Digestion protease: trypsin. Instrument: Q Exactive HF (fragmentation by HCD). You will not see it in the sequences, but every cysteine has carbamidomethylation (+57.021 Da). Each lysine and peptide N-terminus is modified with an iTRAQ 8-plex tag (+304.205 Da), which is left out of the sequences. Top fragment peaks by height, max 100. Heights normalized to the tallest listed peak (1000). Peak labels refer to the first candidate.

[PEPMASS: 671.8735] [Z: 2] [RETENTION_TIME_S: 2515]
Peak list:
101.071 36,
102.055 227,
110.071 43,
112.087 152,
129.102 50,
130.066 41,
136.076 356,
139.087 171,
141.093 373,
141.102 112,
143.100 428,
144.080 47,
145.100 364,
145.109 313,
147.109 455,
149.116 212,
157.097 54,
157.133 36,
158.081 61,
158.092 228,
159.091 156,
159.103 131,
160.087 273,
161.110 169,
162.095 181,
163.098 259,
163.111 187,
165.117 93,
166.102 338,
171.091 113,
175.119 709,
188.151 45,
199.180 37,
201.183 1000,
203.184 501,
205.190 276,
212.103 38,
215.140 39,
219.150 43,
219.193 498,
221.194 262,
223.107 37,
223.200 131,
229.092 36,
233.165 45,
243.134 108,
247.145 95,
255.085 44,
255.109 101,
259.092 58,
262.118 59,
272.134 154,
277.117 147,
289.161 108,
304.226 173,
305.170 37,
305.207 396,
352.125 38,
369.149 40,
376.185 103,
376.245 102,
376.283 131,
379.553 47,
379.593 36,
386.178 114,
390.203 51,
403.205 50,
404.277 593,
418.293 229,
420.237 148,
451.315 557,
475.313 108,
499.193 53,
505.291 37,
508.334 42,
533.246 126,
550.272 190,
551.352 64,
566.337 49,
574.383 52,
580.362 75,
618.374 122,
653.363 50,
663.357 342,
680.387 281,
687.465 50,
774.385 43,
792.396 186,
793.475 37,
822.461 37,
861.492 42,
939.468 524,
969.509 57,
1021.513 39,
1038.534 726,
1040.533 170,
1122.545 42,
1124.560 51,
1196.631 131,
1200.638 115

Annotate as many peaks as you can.
immonium E (102.06); immonium R-NH3 (112.09); y1-NH3+ (158.09); y1+ (175.12); y2-NH3+ (272.13); y2+ (289.16); a1+ (376.28); y3-NH3+ (386.18); internal FEI (390.20); y3+ (403.21); b1+ (404.28); y4-NH3+ (533.25); y4+ (550.27); b2+ (551.35); y5+ (663.36); b3+ (680.39); y6-H2O+ (774.39); y6+ (792.40); b4+ (793.48); y7+ (939.47)

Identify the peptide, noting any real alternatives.
VFEIFNNR (confidence 0.99)

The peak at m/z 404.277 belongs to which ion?
m/z 404.277: b1+, the first residue (V), charge 1+.

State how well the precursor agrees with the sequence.
m/z (calc) = 671.8747; error = -1.7 ppm.

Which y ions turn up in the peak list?
y1, y2, y3, y4, y5, y6 and y7.

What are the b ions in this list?
b1, b2, b3 and b4.